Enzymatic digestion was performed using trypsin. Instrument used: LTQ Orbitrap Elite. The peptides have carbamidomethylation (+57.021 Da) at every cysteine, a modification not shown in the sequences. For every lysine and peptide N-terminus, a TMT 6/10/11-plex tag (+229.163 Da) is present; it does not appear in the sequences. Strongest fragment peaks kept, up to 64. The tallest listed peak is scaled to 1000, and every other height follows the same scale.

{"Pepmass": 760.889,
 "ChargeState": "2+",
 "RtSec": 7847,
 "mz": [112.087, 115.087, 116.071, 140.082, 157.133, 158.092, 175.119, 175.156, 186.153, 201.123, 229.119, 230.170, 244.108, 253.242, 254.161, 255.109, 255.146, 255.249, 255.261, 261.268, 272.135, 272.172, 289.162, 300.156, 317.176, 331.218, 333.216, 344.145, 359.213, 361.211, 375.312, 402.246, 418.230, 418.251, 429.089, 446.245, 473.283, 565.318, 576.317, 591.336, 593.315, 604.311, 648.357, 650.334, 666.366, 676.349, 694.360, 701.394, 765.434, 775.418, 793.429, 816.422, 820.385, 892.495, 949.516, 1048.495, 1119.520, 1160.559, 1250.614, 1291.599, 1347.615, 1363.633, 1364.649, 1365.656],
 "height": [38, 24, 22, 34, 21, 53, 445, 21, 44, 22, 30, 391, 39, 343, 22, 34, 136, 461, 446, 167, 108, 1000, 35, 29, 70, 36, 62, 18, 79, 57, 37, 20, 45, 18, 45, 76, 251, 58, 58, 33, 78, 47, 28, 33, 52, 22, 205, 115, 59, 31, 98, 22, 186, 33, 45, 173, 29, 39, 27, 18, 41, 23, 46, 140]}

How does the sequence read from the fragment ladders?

The precursor at m/z 760.889 with charge 2+ has a neutral mass of 1519.763 Da.

y-ion series, C-terminus onward, starting at 19.018 (water plus a proton):
y1 175.119: +156.101 = R
y2 289.162: +114.043 = N
y3 402.246: +113.084 = L/I
y4 473.283: +71.037 = A
y6 701.394: +228.111 = a gap that may be D + L/I, or E + V, or M + P (this step gives no order)
y7 816.422: +115.028 = D
y ion 1160.559: +344.137 = a gap that this step does not resolve
What remains between the final y ion and the whole peptide (MH+)? 360.21 = M with the terminal +229.16

b series from the N-terminal end, starting value H+ (1.007):
b1 361.211: +360.204 = M with the terminal +229.16
b2 418.230: +57.019 = G
b3 604.311: +186.081 = W
b5 820.385: +216.074 = a gap that may be D + T, or E + S (this step gives no order)
b7 1048.495: +228.110 = a gap that may be D + L/I, or E + V, or M + P (this step gives no order)

b 604.311 plus y 816.422 differs from the neutral mass plus two protons by 101.04 = T

That gives MGWTD[gap 228.110]ALNR; these steps do not settle the rest. Mass does not tell L from I, so L stands for either.

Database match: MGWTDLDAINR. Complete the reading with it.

228.110 = LD (calculated 228.111)
The whole peptide comes to 1519.766 Da, against 1519.763 measured.

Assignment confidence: 99%
Peak annotations:
| m/z | ion |
|---|---|
| 175.119 | y1 |
| 230.170 | intact tag |
| 473.283 | y4 |
| 820.385 | b5 |
| 1048.495 | b7 |
| 701.394 | y6 |
| 272.135 | y2-NH3 |
| 333.216 | a1 |
| 576.317 | a3 |
| 361.211 | b1 |
| 158.092 | y1-NH3 |
| 604.311 | b3 |
| 418.230 | b2 |
| 1160.559 | y10 |
| 112.087 | immonium R-NH3 |
| 289.162 | y2 |
| 300.156 | LDA internal |
| 816.422 | y7 |
| 402.246 | y3 |
| 344.145 | DLD internal |
Apparently also in the isolation window: ESFTVVGWDPR, charge 2, m/z 761.40; its peaks: y2 272.172, b2 446.245, b3 593.315, b4 694.360, b5 793.429, b6 892.495, b7 949.516